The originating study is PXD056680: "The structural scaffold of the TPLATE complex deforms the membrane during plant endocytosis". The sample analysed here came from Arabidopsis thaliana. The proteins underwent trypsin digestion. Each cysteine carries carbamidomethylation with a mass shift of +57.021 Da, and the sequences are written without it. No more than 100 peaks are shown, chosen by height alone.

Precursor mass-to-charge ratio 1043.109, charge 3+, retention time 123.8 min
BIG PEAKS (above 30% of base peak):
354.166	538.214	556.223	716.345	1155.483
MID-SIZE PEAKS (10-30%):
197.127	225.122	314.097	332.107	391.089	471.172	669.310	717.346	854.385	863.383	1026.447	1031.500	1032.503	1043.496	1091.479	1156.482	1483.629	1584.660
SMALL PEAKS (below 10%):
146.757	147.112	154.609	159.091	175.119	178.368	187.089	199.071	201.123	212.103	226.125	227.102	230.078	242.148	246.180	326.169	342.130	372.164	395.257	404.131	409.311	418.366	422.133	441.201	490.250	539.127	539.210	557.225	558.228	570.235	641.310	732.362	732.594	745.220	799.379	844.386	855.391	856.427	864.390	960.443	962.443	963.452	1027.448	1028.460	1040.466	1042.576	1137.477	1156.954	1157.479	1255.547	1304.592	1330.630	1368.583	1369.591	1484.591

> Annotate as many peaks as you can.
ion	m/z
y1	147.112
y2	246.180
y4	490.250
y6	716.345
y7	863.383
y8	1026.447
y9	1155.483
y12	1368.583
y13	1483.629
y14	1584.660
y19^2	1137.477
b2	225.122
b3	354.166
b4	441.201
b5	556.223
b6	669.310
b8	854.385
b9	1040.466
y7-CH4SO	799.379
y8-CH4SO	962.443
y12-CH4SO	1304.592
y20-H2O^2	1156.954
b5-H2O	538.214
a2	197.127
a3	326.169
a6	641.310
PE internal	227.102
DGG internal	230.078
IQ internal	242.148
ESD-H2O internal	314.097
ESD internal	332.107
PED internal	342.130
QGW internal	372.164
CDD internal	391.089
PEDE internal	471.172
imm(W)	159.091
b2 iso1	226.125
b5 iso1	557.225
b5 iso2	558.228
y6 iso1	717.346
b8 iso1	855.391
y7 iso1	864.390
y8-CH4SO iso1	963.452
y8 iso1	1027.448
y8 iso2	1028.460
y9 iso1	1156.482
y9 iso2	1157.479
y12 iso1	1369.591

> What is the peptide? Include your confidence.
[Gln->pyro-Glu]-QIESDIQGWCDDLTDGGVEYM[Oxidation]PEDEVK [secure, 99%]

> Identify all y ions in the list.
y1, y2, y4, y6, y7, y8, y9, y12, y13, y14 and y19.

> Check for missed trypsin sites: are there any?
The peptide contains none.

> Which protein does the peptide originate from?
Protein TPLATE (TPLATE, F4J8D3), residues 1042 to 1068 (shared; other genes: 1).

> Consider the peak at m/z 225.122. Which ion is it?
Identity of m/z 225.122: b2 - the first 2 residues (QI), charge 1+.